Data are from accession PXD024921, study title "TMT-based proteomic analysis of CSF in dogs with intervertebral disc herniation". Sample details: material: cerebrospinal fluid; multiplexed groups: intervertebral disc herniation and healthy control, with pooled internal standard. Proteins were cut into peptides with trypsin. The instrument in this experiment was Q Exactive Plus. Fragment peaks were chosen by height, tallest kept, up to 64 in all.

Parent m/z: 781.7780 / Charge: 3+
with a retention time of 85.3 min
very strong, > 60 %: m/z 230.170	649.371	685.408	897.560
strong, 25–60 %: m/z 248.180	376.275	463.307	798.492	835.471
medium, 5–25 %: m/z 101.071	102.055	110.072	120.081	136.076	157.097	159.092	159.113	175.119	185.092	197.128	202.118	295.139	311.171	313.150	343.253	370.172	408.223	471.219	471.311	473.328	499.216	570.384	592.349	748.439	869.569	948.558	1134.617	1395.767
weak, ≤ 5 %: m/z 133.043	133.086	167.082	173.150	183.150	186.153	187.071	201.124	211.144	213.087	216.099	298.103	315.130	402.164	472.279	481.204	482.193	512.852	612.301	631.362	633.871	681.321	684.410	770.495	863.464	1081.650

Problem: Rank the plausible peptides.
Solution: [TMT6plex]-LQVDIVPSQGEISVGESK[TMT6plex]
P(correct): 0.99

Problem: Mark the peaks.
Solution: 897.560 = b6; 649.371 = y4; 685.408 = b4; 230.170 = whole tag; 798.492 = b5; 376.275 = y1; 835.471 = y6; 463.307 = y2; 499.216 = int PSQGE; 748.439 = y5; 313.150 = int PSQ; 295.139 = int PSQ-H2O; 592.349 = y3; 101.071 = Imm-Q; 370.172 = int PSQG; 343.253 = b1; 948.558 = y7; 471.311 = b2; 197.128 = int VP; 185.092 = int PS; 570.384 = b3; 1395.767 = b11; 102.055 = Imm-E; 1134.617 = y9; 157.097 = int VG; 869.569 = a6; 187.071 = int GE; 612.301 = int PSQGEI; 167.082 = int PS-H2O; 201.124 = int IS; 315.130 = int QGE; 770.495 = a5; 1081.650 = b8; 216.099 = int SQ; 631.362 = y4-H2O; 402.164 = int SQGE

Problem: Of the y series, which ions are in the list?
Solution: y1, y2, y3, y4, y5, y6, y7 and y9.

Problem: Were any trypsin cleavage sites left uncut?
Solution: Missed sites: 0.

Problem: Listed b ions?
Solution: b1, b2, b3, b4, b5, b6, b8 and b11.

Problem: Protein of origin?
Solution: Neural cell adhesion molecule 1 (NCAM1, A0A8P0NFI9), residues 33 to 50 (not unique: other genes encoding it, 3).